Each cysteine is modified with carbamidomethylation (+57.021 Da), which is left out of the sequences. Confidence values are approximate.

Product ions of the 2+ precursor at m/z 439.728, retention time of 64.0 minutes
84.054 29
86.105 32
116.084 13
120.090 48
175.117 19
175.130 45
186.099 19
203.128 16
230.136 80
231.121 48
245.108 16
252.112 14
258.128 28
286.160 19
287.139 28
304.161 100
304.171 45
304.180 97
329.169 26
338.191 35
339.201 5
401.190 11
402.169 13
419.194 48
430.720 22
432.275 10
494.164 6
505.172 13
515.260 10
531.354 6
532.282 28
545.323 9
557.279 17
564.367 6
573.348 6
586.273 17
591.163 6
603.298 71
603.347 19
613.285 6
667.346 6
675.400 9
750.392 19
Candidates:
1. QFALDER (firm, 99%)
Modified residues: none
Calculated monoisotopic mass: 877.4294 Da
Matched intensity: 39%
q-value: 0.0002
Matched peaks: 304.161 = y2, 603.298 = y5, 419.194 = y3, 258.128 = b2-H2O, 287.139 = y2-NH3, 532.282 = y4, 329.169 = b3-H2O, 430.720 = p-H2O²⁺, 175.117 = y1, 750.392 = y6, 557.279 = b5-H2O, 586.273 = y5-NH3, 402.169 = y3-NH3

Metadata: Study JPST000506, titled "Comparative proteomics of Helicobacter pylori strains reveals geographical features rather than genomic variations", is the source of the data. Sample details: organism: Helicobacter pylori. Cleavage enzyme: trypsin.